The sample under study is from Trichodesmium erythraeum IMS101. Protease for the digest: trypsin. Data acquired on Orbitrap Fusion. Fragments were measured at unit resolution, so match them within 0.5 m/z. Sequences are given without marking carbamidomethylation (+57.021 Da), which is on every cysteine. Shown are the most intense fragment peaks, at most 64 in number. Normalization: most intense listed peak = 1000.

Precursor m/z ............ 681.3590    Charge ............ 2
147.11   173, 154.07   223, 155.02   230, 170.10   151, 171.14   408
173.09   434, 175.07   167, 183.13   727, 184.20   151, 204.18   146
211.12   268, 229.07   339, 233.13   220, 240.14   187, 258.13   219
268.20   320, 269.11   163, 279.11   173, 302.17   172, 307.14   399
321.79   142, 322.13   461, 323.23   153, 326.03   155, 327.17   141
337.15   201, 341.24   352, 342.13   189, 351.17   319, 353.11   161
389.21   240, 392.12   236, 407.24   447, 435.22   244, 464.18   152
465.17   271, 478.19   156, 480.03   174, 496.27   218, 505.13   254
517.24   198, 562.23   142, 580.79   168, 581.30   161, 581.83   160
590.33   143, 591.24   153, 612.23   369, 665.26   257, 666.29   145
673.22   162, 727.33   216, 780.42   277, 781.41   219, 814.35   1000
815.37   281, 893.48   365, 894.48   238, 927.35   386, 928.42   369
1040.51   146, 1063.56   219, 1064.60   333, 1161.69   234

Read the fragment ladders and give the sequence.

The 2+ precursor at m/z 681.3590 corresponds to a neutral mass of 1360.703 Da.

y ions read from the C-terminal end; the starting point is water plus a proton (19.018):
y1 147.11: +128.09 = K/Q
y2 204.18: +57.07 = G
y3 351.17: +146.99 = F
y4 465.17: +114.00 = N
y5 612.23: +147.06 = F
y6 727.33: +115.10 = D
y7 814.35: +87.02 = S
y8 927.35: +113.00 = L/I
y9 1040.51: +113.16 = L/I
What is left from the last y ion to MH+: 321.20 = a stretch of undetermined residues

b series read N-terminus first; origin at a proton (1.007):
b 322.13: +321.12 = a stretch of undetermined residues
b 435.22: +113.09 = L/I

The steps fix <321.12>LLSDFNFG(K/Q), where a mass stands for residues that they leave open. L is written for L/I.

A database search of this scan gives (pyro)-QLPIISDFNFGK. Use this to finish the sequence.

321.12 = (pyro)-QLP (calculated 321.169)
Whole peptide: calculated 1360.703 Da, measured 1360.703.

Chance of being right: 0.99
Peak assignments: 147.11 (y(1)), 204.18 (y(2)), 322.13 (b(3)), 351.17 (y(3)), 407.24 (a(4)), 435.22 (b(4)), 464.18 (y(8)²⁺), 465.17 (y(4)), 612.23 (y(5)), 727.33 (y(6)), 814.35 (y(7)), 815.37 (y(7)+i), 927.35 (y(8)), 1040.51 (y(9))